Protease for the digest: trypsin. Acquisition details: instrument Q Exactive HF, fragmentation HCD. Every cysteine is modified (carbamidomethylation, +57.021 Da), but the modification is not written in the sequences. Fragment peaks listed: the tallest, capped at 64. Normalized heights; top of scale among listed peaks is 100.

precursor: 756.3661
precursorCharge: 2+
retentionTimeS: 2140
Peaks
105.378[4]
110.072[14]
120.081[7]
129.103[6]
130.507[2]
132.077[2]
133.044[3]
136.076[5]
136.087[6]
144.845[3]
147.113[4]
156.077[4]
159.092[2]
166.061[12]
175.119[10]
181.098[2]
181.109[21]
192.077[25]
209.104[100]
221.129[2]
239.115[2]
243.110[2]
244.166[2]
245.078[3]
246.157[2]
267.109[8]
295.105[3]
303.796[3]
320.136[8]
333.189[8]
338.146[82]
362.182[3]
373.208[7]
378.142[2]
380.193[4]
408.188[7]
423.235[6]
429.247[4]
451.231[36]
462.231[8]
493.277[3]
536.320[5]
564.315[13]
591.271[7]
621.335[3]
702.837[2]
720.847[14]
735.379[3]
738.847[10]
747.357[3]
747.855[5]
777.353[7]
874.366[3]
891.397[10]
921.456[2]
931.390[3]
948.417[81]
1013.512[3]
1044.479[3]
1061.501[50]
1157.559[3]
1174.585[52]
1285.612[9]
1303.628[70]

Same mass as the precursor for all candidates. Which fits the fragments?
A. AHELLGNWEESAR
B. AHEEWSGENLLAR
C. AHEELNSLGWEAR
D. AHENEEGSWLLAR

A, that is, AHELLGNWEESAR.

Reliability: 99%
Fragment assignments:
imm H 110.07
imm W 159.09
y1 175.12
a2 181.11
b2 209.10
int HE-CO 239.12
y2 246.16
int HE 267.11
b3-H2O 320.14
y3 333.19
b3 338.15
int HEL-H2O 362.18
int HEL 380.19
a4 423.24
b4 451.23
y4 462.23
int HELL 493.28
a5 536.32
b5 564.32
y5 591.27
b6 621.34
y12^2 720.85
b7 735.38
p-H2O^2 747.36
p-NH3^2 747.86
y6 777.35
y7-NH3 874.37
y7 891.40
b8 921.46
y8-NH3 931.39
y8 948.42
y9-NH3 1044.48
y9 1061.50
y10-NH3 1157.56
y10 1174.59
y11-H2O 1285.61
y11 1303.63